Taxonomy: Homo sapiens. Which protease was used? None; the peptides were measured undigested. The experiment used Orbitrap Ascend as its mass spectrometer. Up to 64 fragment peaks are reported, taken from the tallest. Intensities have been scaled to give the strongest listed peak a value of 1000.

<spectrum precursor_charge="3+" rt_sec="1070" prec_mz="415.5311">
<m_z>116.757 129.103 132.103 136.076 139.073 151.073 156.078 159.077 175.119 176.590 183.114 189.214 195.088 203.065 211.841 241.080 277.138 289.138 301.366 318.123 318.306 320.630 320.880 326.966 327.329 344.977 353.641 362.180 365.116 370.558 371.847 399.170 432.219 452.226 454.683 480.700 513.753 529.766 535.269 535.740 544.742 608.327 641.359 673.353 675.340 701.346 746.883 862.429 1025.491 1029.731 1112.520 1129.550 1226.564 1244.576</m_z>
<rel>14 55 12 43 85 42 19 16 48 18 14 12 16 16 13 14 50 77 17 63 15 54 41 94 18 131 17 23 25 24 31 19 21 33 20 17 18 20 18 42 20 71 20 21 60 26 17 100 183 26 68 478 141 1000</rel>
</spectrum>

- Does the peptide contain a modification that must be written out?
  No, nothing to report.

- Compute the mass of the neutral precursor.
  Multiplying (m/z − 1.00728) by 3 gives a neutral mass of 1243.571 Da.

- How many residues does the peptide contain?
  The peptide has 9 residues.

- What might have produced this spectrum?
  1) DSYRDRYNR, probability 99%

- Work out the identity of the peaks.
  y1 175.12
y3 452.23
y4 608.33
y5 2+ 362.18
y8 1129.55
b2 203.07
b8 2+ 535.74
y6-NH3 862.43
y7-NH3 1025.49
y8-NH3 1112.52
precursor 1244.58
imm. Y 136.08

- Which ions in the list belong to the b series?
  b2 and b8.

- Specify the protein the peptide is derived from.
  RNA-binding protein 26 (RBM26, Q5T8P6), residues 163 to 171.